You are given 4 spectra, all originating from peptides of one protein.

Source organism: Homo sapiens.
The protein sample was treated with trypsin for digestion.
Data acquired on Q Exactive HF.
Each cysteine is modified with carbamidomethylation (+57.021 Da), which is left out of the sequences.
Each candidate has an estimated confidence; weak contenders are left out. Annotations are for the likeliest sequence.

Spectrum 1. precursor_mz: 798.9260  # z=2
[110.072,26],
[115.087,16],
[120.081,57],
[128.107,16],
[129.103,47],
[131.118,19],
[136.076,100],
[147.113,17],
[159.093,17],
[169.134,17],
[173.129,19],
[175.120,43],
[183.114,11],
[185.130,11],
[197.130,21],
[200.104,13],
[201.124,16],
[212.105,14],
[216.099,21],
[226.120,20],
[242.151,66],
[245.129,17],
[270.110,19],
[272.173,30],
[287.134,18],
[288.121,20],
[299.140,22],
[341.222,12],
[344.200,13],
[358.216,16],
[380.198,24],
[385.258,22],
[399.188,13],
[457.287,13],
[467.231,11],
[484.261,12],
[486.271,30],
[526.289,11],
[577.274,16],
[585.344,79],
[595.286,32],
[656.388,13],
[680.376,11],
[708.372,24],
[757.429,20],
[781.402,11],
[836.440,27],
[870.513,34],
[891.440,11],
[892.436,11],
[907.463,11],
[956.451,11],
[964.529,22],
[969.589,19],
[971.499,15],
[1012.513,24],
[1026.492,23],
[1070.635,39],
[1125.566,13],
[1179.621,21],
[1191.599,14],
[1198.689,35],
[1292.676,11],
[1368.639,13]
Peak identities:
mz,ion
1012.513,y10
197.130,b2 +VP
344.200,b3 +F
457.287,b4 +L
585.344,b5 +Q
964.529,b9
1179.621,b11 +SQ
287.134,y3-H2O
288.121,y3-NH3
169.134,a2
358.216,int(PFL)
380.198,int(QPPG)
467.231,int(PPGQS)
486.271,int(PFLQ)
595.286,int(PPGQSQ)
120.081,immonium F
Candidates, best first:
1) VPFLQPPGQSQLQAS - secure, 99%

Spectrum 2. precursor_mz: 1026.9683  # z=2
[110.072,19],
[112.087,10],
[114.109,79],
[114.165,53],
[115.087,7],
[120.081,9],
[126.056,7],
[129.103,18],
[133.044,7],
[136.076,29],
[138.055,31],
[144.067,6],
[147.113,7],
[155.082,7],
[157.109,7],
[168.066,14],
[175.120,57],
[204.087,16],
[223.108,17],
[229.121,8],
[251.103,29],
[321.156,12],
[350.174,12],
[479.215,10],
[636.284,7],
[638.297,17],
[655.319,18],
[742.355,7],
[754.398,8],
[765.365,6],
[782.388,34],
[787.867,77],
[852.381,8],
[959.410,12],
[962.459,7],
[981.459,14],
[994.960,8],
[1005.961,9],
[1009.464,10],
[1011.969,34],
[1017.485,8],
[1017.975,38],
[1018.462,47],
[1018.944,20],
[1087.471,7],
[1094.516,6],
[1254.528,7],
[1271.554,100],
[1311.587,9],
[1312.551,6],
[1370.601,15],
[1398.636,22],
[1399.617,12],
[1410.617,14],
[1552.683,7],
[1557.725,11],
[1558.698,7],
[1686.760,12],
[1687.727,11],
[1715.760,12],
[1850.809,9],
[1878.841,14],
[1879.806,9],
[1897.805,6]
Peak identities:
mz,ion
175.120,y1 +R
655.319,y5
742.355,y6 +S
959.410,y8 +GC
1087.471,y9 +Q
1271.554,y11 +PS
636.284,y11^2
787.867,y13^2 +FR
852.381,y14^2 +E
251.103,b2 +SY
350.174,b3 +V
479.215,b4 +E
782.388,b6 +FR
1094.516,b9 +PSQ
1311.587,b11 +GC
1398.636,b12 +S
1552.683,b14 +PG
1715.760,b15 +Y
1878.841,b16 +Y
157.109,y1-H2O
321.156,y2-NH3
638.297,y5-NH3
1254.528,y11-NH3
1410.617,y12-NH3
1557.725,y13-NH3
1686.760,y14-NH3
765.365,b6-NH3
223.108,a2
754.398,a6
1017.975,precursor-H2O^2
1018.462,precursor-NH3^2
155.082,int(PG)
229.121,int(VE)
112.087,immonium R-NH3
120.081,immonium F
133.044,immonium C(cam)
136.076,immonium Y
Candidates, best first:
1) SYVEFRPSQGCSPGYYR - secure, 99%

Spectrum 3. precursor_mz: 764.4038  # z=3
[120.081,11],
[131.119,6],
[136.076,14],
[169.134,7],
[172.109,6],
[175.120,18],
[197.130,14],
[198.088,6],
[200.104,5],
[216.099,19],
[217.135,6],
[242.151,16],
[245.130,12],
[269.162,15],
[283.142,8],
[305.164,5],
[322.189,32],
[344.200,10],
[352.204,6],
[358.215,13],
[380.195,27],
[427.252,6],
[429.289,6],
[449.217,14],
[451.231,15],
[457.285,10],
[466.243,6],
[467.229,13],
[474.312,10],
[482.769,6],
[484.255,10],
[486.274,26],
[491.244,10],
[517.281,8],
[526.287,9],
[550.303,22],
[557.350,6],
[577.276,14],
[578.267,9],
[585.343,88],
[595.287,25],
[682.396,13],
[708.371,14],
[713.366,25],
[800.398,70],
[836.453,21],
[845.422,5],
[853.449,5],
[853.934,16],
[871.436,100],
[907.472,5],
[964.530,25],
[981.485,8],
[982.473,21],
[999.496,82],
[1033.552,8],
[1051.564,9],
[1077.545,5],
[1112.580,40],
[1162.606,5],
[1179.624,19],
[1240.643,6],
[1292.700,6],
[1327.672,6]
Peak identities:
mz,ion
175.120,y1 +R
322.189,y2 +F
451.231,y3 +E
550.303,y4 +V
713.366,y5 +Y
800.398,y6 +S
871.436,y7 +A
999.496,y8 +Q
1112.580,y9 +L
1240.643,y10 +Q
1327.672,y11 +S
853.934,y15^2
197.130,b2 +VP
344.200,b3 +F
457.285,b4 +L
585.343,b5 +Q
682.396,b6 +P
964.530,b9 +PGQ
1051.564,b10 +S
1179.624,b11 +Q
1292.700,b12 +L
305.164,y2-NH3
981.485,y8-H2O
982.473,y8-NH3
491.244,y8-H2O^2
845.422,y15-NH3^2
1033.552,b10-H2O
1162.606,b11-NH3
169.134,a2
429.289,a4
557.350,a5
172.109,int(QA-CO)
198.088,int(QS-H2O)
200.104,int(QA)
216.099,int(QS)
217.135,int(PF-CO)
242.151,int(LQ)
245.130,int(PF)
283.142,int(PGQ)
358.215,int(PFL)
380.195,int(QPPG)
467.229,int(PPGQS)
486.274,int(PFLQ)
595.287,int(PPGQSQ)
120.081,immonium F
136.076,immonium Y
Candidates, best first:
1) VPFLQPPGQSQLQASYVEFR - secure, 98%

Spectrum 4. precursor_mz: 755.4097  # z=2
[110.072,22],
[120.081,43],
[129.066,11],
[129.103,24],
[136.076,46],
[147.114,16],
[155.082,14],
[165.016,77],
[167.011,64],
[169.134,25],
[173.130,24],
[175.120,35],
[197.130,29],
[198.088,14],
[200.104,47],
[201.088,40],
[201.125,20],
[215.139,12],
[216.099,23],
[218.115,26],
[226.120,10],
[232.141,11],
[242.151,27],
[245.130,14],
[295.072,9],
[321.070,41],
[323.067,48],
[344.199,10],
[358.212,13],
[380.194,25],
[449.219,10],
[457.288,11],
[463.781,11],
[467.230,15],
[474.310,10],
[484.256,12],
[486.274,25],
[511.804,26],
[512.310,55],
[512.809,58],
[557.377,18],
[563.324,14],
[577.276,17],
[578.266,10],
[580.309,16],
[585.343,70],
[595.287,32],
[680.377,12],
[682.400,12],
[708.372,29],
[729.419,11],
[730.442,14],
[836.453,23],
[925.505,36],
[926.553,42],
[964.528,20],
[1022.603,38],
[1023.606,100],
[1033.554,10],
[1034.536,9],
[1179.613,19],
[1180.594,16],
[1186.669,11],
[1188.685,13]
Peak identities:
mz,ion
218.115,y2 +QA
197.130,b2 +VP
344.199,b3 +F
457.288,b4 +L
585.343,b5 +Q
682.400,b6 +P
964.528,b9 +PGQ
1179.613,b11 +SQ
200.104,y2-H2O
201.088,y2-NH3
1033.554,b10-H2O
1034.536,b10-NH3
169.134,a2
358.212,int(PFL)
380.194,int(QPPG)
467.230,int(PPGQS)
486.274,int(PFLQ)
595.287,int(PPGQSQ)
680.377,int(PFLQPP)
120.081,immonium F
Candidates, best first:
1) VPFLQPPGQSQLQA - secure, 99%

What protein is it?
Isoform 1 of Laminin subunit alpha-3 (LAMA3, Q16787-1).